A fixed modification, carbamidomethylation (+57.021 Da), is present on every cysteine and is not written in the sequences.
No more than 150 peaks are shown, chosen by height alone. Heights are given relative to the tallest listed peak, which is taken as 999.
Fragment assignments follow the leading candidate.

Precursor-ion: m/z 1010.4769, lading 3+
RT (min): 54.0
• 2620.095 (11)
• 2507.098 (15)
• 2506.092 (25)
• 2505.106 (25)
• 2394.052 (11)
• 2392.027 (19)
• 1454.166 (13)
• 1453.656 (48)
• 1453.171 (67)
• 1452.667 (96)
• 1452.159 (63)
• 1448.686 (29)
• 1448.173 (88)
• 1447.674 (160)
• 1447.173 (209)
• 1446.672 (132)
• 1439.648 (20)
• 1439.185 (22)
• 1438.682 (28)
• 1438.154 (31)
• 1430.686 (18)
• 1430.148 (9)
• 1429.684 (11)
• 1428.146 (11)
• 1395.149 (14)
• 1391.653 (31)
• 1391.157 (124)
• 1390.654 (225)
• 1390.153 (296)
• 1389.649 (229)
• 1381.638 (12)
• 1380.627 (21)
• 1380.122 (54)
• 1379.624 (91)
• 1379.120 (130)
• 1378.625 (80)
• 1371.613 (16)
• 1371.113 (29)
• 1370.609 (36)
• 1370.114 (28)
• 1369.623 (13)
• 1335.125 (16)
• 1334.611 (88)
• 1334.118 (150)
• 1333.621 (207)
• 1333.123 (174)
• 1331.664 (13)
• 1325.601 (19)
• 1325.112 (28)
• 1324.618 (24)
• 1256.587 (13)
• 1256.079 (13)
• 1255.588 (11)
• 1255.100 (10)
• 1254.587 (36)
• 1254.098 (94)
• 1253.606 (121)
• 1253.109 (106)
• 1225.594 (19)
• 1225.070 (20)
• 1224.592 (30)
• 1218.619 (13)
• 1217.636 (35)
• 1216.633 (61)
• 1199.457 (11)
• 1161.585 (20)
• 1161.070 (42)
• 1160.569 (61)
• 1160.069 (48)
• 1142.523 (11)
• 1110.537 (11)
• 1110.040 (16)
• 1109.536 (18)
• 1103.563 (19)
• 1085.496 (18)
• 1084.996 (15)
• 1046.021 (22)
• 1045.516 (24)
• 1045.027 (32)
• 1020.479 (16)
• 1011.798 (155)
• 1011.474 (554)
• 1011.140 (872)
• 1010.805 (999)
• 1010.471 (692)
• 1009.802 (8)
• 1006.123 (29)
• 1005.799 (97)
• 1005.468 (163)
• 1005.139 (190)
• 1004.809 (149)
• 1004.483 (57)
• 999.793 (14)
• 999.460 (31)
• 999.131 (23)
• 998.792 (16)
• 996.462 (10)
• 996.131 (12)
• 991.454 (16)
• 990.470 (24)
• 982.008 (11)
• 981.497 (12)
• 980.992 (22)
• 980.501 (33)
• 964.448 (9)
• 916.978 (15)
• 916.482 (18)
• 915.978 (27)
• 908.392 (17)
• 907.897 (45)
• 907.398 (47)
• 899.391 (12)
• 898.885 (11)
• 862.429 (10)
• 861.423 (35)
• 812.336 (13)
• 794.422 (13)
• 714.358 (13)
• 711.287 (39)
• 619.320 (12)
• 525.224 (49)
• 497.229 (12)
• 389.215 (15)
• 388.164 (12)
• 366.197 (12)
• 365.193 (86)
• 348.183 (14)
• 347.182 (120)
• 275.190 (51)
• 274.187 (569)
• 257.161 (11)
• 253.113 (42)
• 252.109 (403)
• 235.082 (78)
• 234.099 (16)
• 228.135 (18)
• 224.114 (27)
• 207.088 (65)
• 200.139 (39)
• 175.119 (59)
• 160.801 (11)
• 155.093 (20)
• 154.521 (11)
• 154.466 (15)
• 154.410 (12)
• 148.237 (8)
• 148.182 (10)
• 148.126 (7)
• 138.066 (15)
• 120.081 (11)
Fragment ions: y1 = 175.119 | internal NL-CO = 200.139 | a2 = 224.114 | internal NL = 228.135 | b2-H2O = 234.099 | b2-NH3 = 235.082 | b2 = 252.109 | b2 M+1 = 253.113 | y2-NH3 = 257.161 | y2 = 274.187 | y2 M+1 = 275.190 | b3-H2O = 347.182 | b3-H2O M+1 = 348.183 | b3 = 365.193 | b3 M+1 = 366.197 | internal NLC = 388.164 | y3 = 389.215 | a4 = 497.229 | b4 = 525.224 | y5 = 619.320 | b6 = 711.287 | b7 = 812.336 | y7 = 861.423 | y7 M+1 = 862.429 | b15-NH3++ = 898.885 | b15-NH3++ M+1 = 899.391 | b15++ = 907.398 | b15++ M+1 = 907.897 | b15++ M+2 = 908.392 | y15++ = 915.978 | y15++ M+1 = 916.482 | y15++ M+2 = 916.978 | y16++ = 980.501 | y8 = 990.470 | precursor-H2O+++ = 1004.483 | precursor-NH3+++ = 1004.809 | precursor-NH3+++ M+1 = 1005.139 | precursor-NH3+++ M+2 = 1005.468 | precursor-NH3+++ M+3 = 1005.799 | precursor+++ = 1010.471 | precursor+++ M+1 = 1010.805 | precursor+++ M+2 = 1011.140 | precursor+++ M+3 = 1011.474 | b17++ = 1020.479 | y17++ = 1045.027 | b18++ = 1084.996 | b18++ M+1 = 1085.496 | y9 = 1103.563 | y18++ = 1109.536 | y18++ M+1 = 1110.040 | y18++ M+2 = 1110.537 | y19++ = 1160.069 | y19++ M+1 = 1160.569 | y19++ M+2 = 1161.070 | b10 = 1199.457 | y10 = 1216.633 | y10 M+1 = 1217.636 | y20++ = 1224.592 | y21++ = 1253.109 | y21++ M+1 = 1253.606 | y21++ M+2 = 1254.098 | y22-NH3++ = 1324.618 | y22-NH3++ M+1 = 1325.112 | y11 = 1331.664 | y22++ = 1333.123 | y22++ M+1 = 1333.621 | y22++ M+2 = 1334.118 | y22++ M+3 = 1334.611 | b23-H2O++ = 1369.623 | b23-NH3++ = 1370.114 | b23-NH3++ M+1 = 1370.609 | b23-NH3++ M+2 = 1371.113 | b23-NH3++ M+3 = 1371.613 | b23++ = 1378.625 | b23++ M+1 = 1379.120 | b23++ M+2 = 1379.624 | b23++ M+3 = 1380.122 | y23++ = 1389.649 | y23++ M+1 = 1390.153 | y23++ M+2 = 1390.654 | y23++ M+3 = 1391.157 | b24++ = 1428.146 | y24-NH3++ = 1438.154 | y24++ = 1446.672 | y24++ M+1 = 1447.173 | y24++ M+2 = 1447.674 | y24++ M+3 = 1448.173 | b20-NH3 = 2394.052
Rank 1: HNLCGETEEEMIRVDILENQVMDVR, 99%
Modified residues: only the fixed ones
Molecular formula: C124H205N37O45S3
Theoretical neutral mass: 3028.4052 Da
Mass error: +1.2 ppm
Explained intensity: 87%
Backbone bonds with an ion: 19 of 24
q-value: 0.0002
Measured neutral mass: 3028.409 Da
Residues the ladder does not order: M11-V14, N19-Q20, V21-M22

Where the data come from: Derived from Bos taurus. Sample conditions: material: lens cortex (laser capture microdissected). Peptides were generated by digestion with trypsin. Acquisition details: instrument Q Exactive Plus, fragmentation HCD.